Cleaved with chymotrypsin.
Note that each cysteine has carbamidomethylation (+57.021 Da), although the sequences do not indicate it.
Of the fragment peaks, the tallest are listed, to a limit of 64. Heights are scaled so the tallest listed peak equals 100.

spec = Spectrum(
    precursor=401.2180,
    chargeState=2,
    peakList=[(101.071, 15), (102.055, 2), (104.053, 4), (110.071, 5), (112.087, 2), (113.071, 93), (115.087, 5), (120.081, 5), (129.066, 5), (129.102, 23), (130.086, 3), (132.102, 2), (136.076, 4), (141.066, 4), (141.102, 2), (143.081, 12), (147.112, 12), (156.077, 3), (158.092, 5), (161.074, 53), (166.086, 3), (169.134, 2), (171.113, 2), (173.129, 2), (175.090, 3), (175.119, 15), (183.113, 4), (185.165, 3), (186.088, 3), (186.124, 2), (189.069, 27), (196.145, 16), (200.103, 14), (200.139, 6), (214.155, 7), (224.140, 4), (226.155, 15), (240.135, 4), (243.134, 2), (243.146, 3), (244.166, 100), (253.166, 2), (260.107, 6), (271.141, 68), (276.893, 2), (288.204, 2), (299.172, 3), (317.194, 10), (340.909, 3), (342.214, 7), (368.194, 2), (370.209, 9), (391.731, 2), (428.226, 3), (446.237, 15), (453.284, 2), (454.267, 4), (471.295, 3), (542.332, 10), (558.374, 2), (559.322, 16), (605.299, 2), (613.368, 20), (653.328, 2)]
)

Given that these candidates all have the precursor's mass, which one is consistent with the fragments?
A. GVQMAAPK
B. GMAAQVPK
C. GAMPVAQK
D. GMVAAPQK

Choice B (GMAAQVPK).

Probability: 0.99
What each peak is: 101.071 [imm. Q], 104.053 [imm. M], 129.102 [y1-H2O], 130.086 [y1-NH3], 147.112 [y1], 161.074 [a2], 189.069 [b2], 226.155 [y2-H2O], 244.166 [y2], 260.107 [b3], 271.141 [AAQ internal], 299.172 [AQV internal], 370.209 [AAQV internal], 453.284 [y4-H2O], 454.267 [y4-NH3], 471.295 [y4], 542.332 [y5], 613.368 [y6]